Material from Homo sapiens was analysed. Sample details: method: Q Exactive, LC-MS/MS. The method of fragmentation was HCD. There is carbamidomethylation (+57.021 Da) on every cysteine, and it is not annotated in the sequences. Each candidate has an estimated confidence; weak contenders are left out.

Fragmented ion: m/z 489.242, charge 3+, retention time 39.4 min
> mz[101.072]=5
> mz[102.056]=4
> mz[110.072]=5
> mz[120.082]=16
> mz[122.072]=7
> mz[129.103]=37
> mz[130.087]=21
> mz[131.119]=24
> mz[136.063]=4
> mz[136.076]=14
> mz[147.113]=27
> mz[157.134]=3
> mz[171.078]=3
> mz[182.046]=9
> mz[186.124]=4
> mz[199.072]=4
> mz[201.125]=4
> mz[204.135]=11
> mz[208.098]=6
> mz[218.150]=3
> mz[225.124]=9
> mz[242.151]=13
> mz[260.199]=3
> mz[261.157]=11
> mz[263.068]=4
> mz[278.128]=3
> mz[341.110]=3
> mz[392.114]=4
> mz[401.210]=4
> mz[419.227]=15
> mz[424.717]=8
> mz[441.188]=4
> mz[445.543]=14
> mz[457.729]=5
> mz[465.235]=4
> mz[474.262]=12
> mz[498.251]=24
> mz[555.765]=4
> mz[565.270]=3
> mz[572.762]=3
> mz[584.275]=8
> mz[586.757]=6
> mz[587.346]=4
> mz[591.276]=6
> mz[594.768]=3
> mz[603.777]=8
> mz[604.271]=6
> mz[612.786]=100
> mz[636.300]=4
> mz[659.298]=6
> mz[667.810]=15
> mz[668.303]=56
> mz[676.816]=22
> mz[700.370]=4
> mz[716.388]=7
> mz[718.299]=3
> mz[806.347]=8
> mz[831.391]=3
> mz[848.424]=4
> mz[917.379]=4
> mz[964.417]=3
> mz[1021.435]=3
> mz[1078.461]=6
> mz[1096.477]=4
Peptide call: IQGGDFTRGDGTGGK
Conf.: firm
Runners-up: none in contention
Modifications: none
Monoisotopic mass: 1464.6957 Da
Share of listed intensity explained: 67%
Bond coverage: 11 of 14
Source protein: Peptidyl-prolyl cis-trans isomerase B (PPIB, P23284)
Organism: Homo sapiens
Precursor neutral mass: 1464.704 Da
Stretches of unproven order: T7-R8, G9-D10, G11-T12
Peak assignments:
> mz[101.072]=5 <imm Q>
> mz[102.056]=4 <none>
> mz[110.072]=5 <none>
> mz[120.082]=16 <imm F>
> mz[122.072]=7 <none>
> mz[129.103]=37 <y1-H2O>
> mz[130.087]=21 <y1-NH3>
> mz[131.119]=24 <none>
> mz[136.063]=4 <none>
> mz[136.076]=14 <none>
> mz[147.113]=27 <y1>
> mz[157.134]=3 <none>
> mz[171.078]=3 <none>
> mz[182.046]=9 <none>
> mz[186.124]=4 <y2-H2O>
> mz[199.072]=4 <none>
> mz[201.125]=4 <none>
> mz[204.135]=11 <y2>
> mz[208.098]=6 <none>
> mz[218.150]=3 <none>
> mz[225.124]=9 <b2-NH3>
> mz[242.151]=13 <b2>
> mz[260.199]=3 <none>
> mz[261.157]=11 <y3>
> mz[263.068]=4 <none>
> mz[278.128]=3 <none>
> mz[341.110]=3 <none>
> mz[392.114]=4 <none>
> mz[401.210]=4 <none>
> mz[419.227]=15 <y5>
> mz[424.717]=8 <y9 2+>
> mz[441.188]=4 <none>
> mz[445.543]=14 <none>
> mz[457.729]=5 <b9-H2O 2+>
> mz[465.235]=4 <none>
> mz[474.262]=12 <none>
> mz[498.251]=24 <y10 2+>
> mz[555.765]=4 <y11 2+>
> mz[565.270]=3 <none>
> mz[572.762]=3 <none>
> mz[584.275]=8 <y12 2+>
> mz[586.757]=6 <none>
> mz[587.346]=4 <none>
> mz[591.276]=6 <y7>
> mz[594.768]=3 <b12-NH3 2+>
> mz[603.777]=8 <y13-H2O 2+>
> mz[604.271]=6 <y13-NH3 2+>
> mz[612.786]=100 <y13 2+>
> mz[636.300]=4 <none>
> mz[659.298]=6 <none>
> mz[667.810]=15 <y14-H2O 2+>
> mz[668.303]=56 <y14-NH3 2+>
> mz[676.816]=22 <y14 2+>
> mz[700.370]=4 <none>
> mz[716.388]=7 <none>
> mz[718.299]=3 <none>
> mz[806.347]=8 <none>
> mz[831.391]=3 <y9-NH3>
> mz[848.424]=4 <y9>
> mz[917.379]=4 <none>
> mz[964.417]=3 <none>
> mz[1021.435]=3 <none>
> mz[1078.461]=6 <none>
> mz[1096.477]=4 <none>